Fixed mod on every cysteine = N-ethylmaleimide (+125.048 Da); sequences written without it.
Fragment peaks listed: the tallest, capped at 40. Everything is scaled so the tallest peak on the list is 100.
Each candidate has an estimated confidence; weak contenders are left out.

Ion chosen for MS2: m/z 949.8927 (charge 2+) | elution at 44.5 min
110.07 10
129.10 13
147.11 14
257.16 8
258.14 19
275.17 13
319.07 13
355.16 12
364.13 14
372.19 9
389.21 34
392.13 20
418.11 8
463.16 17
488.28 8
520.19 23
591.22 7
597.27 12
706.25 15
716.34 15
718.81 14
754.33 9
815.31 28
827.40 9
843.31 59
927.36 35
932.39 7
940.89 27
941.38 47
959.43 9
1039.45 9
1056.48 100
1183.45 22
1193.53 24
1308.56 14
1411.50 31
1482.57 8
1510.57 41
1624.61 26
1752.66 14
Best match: CYAGADHPNECVNQK
ID confidence: high, 99%
Alternatives: none close
PTMs: only the fixed ones
Molecular formula: C79H115N23O28S2
Precursor error: -0.8 ppm
Share of listed intensity explained: 90%
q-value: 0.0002
Precursor neutral mass: 1897.771 Da
Stretches of unproven order: C1-Y2, N9-E10
Annotation: y1 at 147.11; y2 at 275.17; y3 at 389.21; y4 at 488.28; y5 at 716.34; y7 at 959.43; y8 at 1056.48; y9 at 1193.53; y9^2+ at 597.27; y10 at 1308.56; y12^2+ at 718.81; y13^2+ at 754.33; b2 at 392.13; b3 at 463.16; b4 at 520.19; b5 at 591.22; b6 at 706.25; b7 at 843.31; b10 at 1183.45; b11 at 1411.50; b12 at 1510.57; b13 at 1624.61; b14 at 1752.66; y1-18 at 129.10; y2-18 at 257.16; y2-17 at 258.14; y3-17 at 372.19; y8-17 at 1039.45; a2 at 364.13; a7 at 815.31; a12 at 1482.57; p-18^2+ at 940.89; p-17^2+ at 941.38; H immonium at 110.07

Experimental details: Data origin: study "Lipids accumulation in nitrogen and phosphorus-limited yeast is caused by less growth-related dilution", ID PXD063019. Organisms in this study: Yarrowia lipolytica and Rhodotorula toruloides. Proteins were digested with trypsin. The technique used to fragment the peptides was HCD.